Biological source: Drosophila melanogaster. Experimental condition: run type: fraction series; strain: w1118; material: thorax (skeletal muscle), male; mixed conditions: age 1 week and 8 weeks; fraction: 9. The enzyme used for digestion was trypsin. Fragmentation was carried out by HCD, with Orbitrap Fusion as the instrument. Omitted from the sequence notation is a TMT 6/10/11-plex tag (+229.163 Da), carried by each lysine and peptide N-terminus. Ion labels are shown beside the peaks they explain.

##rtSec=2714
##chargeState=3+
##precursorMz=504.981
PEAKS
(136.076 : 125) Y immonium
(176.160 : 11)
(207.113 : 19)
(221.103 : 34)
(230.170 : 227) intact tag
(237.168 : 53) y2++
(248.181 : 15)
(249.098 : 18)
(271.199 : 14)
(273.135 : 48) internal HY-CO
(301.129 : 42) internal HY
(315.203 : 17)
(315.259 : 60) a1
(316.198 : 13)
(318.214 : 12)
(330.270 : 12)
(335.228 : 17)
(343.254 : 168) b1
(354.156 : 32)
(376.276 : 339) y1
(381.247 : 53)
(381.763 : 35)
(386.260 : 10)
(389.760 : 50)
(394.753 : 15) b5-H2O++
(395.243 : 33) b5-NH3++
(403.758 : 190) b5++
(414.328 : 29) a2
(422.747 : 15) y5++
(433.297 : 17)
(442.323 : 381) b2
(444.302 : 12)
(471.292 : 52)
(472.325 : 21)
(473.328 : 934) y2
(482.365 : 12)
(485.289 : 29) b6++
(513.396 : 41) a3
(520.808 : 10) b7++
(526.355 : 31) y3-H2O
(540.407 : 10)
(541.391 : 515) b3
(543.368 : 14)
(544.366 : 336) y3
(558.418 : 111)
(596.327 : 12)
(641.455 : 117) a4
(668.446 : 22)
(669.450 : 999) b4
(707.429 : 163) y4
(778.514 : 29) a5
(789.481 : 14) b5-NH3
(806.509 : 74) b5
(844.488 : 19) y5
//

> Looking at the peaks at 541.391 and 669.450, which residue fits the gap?
The gap amounts to 128.059; the matching residue is glutamine (Q) at residue mass 128.059.

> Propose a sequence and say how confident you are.
1. IVVQHYAPK: 99%

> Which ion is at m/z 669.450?
m/z 669.450: b4, the first 4 residues (IVVQ), charge 1+.

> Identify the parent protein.
Sodium/hydrogen exchanger (Nhe2, B7YZY2), residues 929 to 937.